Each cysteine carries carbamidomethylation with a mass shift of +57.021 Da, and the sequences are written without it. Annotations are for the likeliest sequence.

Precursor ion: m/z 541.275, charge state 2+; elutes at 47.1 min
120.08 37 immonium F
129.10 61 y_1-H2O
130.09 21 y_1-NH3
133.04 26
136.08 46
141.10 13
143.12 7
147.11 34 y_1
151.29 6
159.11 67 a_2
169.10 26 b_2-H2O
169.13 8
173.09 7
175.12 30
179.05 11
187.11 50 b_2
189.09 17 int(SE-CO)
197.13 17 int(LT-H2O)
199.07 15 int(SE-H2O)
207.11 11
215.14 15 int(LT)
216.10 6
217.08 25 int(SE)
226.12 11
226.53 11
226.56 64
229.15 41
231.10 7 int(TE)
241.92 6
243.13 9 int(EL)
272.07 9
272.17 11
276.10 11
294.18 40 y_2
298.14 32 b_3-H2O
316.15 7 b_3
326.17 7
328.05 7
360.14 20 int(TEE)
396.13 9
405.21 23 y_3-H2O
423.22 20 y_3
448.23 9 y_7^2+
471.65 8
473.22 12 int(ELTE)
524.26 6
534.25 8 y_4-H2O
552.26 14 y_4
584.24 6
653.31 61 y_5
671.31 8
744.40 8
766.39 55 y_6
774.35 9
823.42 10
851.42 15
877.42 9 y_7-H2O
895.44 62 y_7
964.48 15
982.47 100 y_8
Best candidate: VSELTEEFK
Confidence in the match: confident
Not ruled out: n/a
Formula: C48H76N10O18
Calculated mass: 1080.5339 Da
Matched intensity: 66%
Bonds covered: 8 of 8
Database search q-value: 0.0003
Source protein: Large ribosomal subunit protein uL10 (rplJ, A0ABX5QU46)
Organism: Fervidobacterium changbaicum
Measured neutral mass: 1080.535 Da
Termini: one end was not made by the enzyme
Order not shown by the fragments: none

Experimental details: Species of origin: Fervidobacterium changbaicum. Conditions of this sample: strain: CBS-1; genome: CP026721. Proteins were proteolysed with trypsin. Instrument = Orbitrap Exploris 480.